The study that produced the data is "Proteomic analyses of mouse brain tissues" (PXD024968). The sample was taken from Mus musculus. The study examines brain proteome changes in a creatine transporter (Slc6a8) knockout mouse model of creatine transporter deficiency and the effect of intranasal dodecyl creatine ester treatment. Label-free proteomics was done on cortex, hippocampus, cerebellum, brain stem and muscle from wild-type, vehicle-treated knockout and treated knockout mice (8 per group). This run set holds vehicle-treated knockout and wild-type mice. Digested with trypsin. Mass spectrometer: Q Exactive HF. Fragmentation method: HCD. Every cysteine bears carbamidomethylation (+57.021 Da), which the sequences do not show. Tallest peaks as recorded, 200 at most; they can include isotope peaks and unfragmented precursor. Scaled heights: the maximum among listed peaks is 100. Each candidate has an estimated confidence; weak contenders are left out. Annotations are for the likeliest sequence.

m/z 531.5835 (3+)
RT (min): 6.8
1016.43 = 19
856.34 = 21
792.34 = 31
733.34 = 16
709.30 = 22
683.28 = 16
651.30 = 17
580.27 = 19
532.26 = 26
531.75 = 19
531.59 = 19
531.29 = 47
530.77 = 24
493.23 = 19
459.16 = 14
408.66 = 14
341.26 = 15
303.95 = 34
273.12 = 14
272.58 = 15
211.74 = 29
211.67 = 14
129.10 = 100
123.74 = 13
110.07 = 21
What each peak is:
493.23  y(5)
580.27  y(6)
709.30  y(7)
856.34  y(8)
683.28  y(13)(2+)
792.34  y(8)-CH4SO
1016.43  y(10)-CH4SO
110.07  imm(H)
Rank 1: KVDAVSHM(+15.99)ESSGSSR
Chance of being right: 0.90
Runners-up: none close
Chemical formula: C62H105N21O26S
Error: +1.7 ppm
Cleavages seen: 5 of 14
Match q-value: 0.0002
Species: Mus musculus
Stretches of unproven order: K1-V2, D3-H7, S11-R15